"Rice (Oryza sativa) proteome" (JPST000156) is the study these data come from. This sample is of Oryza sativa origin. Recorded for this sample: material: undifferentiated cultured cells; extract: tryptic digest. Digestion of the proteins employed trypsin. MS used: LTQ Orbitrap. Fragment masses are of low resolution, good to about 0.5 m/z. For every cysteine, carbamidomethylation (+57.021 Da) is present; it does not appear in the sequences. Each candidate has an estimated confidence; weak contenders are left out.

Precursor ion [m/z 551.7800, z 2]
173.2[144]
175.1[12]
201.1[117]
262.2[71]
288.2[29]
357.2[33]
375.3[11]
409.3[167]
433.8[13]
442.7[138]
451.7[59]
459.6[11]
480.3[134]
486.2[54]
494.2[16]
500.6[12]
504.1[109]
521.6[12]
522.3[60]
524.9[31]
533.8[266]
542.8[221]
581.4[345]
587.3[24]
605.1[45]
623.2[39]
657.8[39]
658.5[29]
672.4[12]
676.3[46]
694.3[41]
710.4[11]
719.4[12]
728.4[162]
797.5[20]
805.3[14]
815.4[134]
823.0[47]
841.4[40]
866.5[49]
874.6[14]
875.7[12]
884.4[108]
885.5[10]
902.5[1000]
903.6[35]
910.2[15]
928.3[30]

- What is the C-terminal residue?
  R = arginine.

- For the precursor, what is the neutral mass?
  1101.545 Da, found by subtracting 1.00728 from the m/z and multiplying the difference by 2.

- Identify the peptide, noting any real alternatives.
  SISSFTAFSR (confidence 99%)

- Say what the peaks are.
  173.2 (a2) | 175.1 (y1) | 201.1 (b2) | 262.2 (y2) | 288.2 (b3) | 357.2 (b4-H2O) | 409.3 (y3) | 442.7 (y8-H2O^2) | 451.7 (y8^2) | 480.3 (y4) | 504.1 (b5-H2O) | 522.3 (b5) | 542.8 (parent-H2O^2) | 581.4 (y5) | 623.2 (b6) | 676.3 (b7-H2O) | 694.3 (b7) | 728.4 (y6) | 797.5 (y7-H2O) | 815.4 (y7) | 841.4 (b8) | 884.4 (y8-H2O) | 902.5 (y8) | 903.6 (y8 isotope)

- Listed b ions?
  b2, b3, b5, b6, b7 and b8.

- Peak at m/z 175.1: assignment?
  Peak at m/z 175.1, assigned y1: the last residue (R), charge 1+.